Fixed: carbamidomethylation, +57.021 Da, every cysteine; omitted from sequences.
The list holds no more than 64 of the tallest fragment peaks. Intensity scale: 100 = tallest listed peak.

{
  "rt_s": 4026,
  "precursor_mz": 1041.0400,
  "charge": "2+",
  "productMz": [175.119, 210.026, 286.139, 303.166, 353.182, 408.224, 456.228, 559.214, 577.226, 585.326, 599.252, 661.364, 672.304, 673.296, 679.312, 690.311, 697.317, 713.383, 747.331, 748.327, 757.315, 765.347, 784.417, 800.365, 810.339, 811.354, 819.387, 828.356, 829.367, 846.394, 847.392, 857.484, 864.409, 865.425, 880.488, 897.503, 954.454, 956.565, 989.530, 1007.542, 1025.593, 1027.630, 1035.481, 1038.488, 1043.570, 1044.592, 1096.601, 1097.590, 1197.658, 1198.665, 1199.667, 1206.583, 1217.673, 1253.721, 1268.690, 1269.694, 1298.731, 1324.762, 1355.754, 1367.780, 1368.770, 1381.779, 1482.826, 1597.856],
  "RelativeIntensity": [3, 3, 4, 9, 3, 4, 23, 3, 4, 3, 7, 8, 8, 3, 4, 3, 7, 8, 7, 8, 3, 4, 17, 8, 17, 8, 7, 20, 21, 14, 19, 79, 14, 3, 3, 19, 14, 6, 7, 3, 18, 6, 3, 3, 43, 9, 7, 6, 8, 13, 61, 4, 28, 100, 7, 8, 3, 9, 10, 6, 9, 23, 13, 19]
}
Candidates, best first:
1. GMD[-18.0106]VVDTGAPISVPVGTGTLGR	long shot
Precursor neutral mass: 2080.065 Da
Fragment ions:
m/z 175.119: y1
m/z 599.252: b6
m/z 661.364: y7
m/z 757.315: b8
m/z 800.365: a9
m/z 810.339: b9-18
m/z 828.356: b9
m/z 829.367: b9 iso1
m/z 857.484: y9
m/z 1038.488: b11
m/z 1206.583: b13-18
m/z 1253.721: y13
m/z 1324.762: y14
m/z 1381.779: y15
m/z 1482.826: y16
m/z 1597.856: y17

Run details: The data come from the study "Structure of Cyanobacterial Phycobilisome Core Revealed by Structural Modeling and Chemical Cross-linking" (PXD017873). Species of origin: Synechocystis sp. PCC 6803 substr. GT-S. Experimental condition: treatment: BS3 chemical cross-linking. Protease for the digest: trypsin. Tandem mass spectra were obtained on Q Exactive HF.